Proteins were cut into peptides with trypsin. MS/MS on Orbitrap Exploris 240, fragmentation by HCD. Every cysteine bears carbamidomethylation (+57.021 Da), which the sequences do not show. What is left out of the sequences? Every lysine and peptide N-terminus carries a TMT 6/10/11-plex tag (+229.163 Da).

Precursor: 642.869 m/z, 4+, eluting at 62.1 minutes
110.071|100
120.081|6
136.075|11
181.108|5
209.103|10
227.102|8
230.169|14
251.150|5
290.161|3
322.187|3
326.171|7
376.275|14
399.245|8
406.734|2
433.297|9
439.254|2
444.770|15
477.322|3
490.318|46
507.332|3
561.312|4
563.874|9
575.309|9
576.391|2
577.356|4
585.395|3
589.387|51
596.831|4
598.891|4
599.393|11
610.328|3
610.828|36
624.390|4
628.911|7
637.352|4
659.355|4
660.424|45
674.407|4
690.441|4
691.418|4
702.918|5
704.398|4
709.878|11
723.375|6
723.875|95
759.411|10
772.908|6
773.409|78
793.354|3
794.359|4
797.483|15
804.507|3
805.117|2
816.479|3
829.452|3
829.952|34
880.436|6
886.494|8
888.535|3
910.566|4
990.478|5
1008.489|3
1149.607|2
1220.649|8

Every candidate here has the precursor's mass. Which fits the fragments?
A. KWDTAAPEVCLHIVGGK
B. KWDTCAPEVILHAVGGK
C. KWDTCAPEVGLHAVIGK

B, i.e. KWDTCAPEVILHAVGGK.

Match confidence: very high, 99%
Labelled peaks: {"376.275": "y1", "433.297": "y2", "490.318": "y3", "589.387": "y4", "660.424": "y5", "797.483": "y6", "399.245": "y6^2+", "910.566": "y7", "888.535": "b3", "444.770": "b3^2+", "1149.607": "b5", "575.309": "b5^2+", "1220.649": "b6", "610.828": "b6^2+", "659.355": "b7^2+", "723.875": "b8^2+", "773.409": "b9^2+", "829.952": "b10^2+", "886.494": "b11^2+", "181.108": "internal HA-28", "209.103": "internal HA", "227.102": "internal PE", "251.150": "internal LH", "322.187": "internal LHA", "326.171": "internal PEV", "439.254": "internal PEVI", "110.071": "imm(H)", "230.169": "cleaved tag"}